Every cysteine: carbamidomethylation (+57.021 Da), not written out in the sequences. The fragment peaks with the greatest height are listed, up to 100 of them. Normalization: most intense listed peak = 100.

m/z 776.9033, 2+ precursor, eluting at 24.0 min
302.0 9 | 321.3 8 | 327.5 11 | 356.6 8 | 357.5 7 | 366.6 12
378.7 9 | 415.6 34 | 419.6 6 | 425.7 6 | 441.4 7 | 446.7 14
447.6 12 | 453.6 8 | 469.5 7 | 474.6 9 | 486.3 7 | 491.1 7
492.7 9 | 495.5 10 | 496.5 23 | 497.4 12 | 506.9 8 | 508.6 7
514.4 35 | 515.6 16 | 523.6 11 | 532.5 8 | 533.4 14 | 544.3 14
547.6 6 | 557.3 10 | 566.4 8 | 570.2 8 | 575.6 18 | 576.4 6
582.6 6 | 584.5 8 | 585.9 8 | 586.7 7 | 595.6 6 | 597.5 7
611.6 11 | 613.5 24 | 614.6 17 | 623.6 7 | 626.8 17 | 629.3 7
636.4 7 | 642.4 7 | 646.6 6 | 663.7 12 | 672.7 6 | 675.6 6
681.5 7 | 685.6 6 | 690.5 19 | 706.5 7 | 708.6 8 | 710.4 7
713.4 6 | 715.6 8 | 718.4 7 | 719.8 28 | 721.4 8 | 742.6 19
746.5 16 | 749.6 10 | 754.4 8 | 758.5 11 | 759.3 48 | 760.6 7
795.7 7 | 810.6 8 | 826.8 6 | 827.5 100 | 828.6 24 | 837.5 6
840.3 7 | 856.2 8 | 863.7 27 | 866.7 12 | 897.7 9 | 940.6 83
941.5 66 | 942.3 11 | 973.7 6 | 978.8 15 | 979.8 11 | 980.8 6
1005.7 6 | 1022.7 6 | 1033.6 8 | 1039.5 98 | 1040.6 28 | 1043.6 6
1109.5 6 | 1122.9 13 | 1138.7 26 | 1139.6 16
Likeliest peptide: DGELVVLHDESLAR [99%]
Molecular formula: C66H109N19O24
Theoretical neutral mass: 1551.7893 Da
Error: +1.8 ppm
Share of listed intensity explained: 49%
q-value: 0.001
Source protein: Secreted hydrolase (SLIV_27875, A0ABM5R854)
Protein positions: 75-88
Taxon: Streptomyces lividans
Observed mass: 1551.792 Da
Residues the ladder does not order: G2-E3, S11-R14
Explained peaks: 827.5 [y7], 1039.5 [y9], 940.6 [y8], 514.4 [b5], 415.6 [b4], 719.8 [y13 2+], 1040.6 [y9 isotope], 863.7 [b8], 1138.7 [y10], 613.5 [b6], 828.6 [y7 isotope], 496.5 [b5-H2O], 690.5 [y6], 575.6 [y5], 626.8 [y11 2+], 1139.6 [y10 isotope], 515.6 [b5 isotope], 978.8 [b9], 446.7 [y4], 979.8 [b9 isotope], 708.6 [b7-H2O], 810.6 [y7-NH3], 486.3 [a5], 1022.7 [y9-NH3], 576.4 [y5 isotope], 595.6 [b6-H2O]

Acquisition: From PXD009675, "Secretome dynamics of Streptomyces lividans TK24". The sample was taken from Streptomyces lividans TK24. The study follows how the secreted proteome of Streptomyces lividans TK24 changes with growth medium and growth phase. Cultures were grown in minimal medium, minimal medium with casamino acids, nutrient broth or phage medium. Culture supernatants were sampled in mid-log, late-log and stationary phase, with biological replicates. Experimental condition: strain: TK24; material: culture supernatant (secretome); medium: minimal medium; time: late-log exponential phase; method: in-solution digestion. Peptides were produced with trypsin as the protease. Spectra were acquired by CID fragmentation. Fragments were measured at unit resolution, so match them within 0.5 m/z.